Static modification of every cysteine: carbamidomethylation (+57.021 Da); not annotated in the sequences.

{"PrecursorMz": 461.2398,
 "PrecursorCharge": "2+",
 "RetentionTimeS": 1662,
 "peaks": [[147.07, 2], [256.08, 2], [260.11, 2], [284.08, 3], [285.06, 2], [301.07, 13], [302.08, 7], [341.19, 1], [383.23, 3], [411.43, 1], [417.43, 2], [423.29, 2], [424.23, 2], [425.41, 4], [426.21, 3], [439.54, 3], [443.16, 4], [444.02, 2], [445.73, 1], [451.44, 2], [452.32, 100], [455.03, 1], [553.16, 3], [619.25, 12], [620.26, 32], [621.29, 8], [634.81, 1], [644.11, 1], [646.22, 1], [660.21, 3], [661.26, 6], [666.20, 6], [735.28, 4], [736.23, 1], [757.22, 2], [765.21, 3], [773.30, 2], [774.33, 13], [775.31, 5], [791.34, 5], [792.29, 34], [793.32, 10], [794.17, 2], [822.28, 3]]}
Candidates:
* VGVIM(diox)QDK, probability 75%
Observed mass: 920.465 Da
Explained peaks: y1 147.07, y4 553.16, y5 666.20, y6 765.21, y6++ 383.23, y7 822.28, b6 660.21, b7 775.31, precursor-H2O++ 452.32

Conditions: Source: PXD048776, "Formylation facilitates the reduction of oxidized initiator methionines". Species sampled: Escherichia coli. Sample details: method: C18 nanoLC, Orbitrap Fusion Lumos, positive mode, DDA CID. Protein digestion was performed with trypsin. Fragmentation technique: CID. Fragment masses are of low resolution, good to about 0.5 m/z.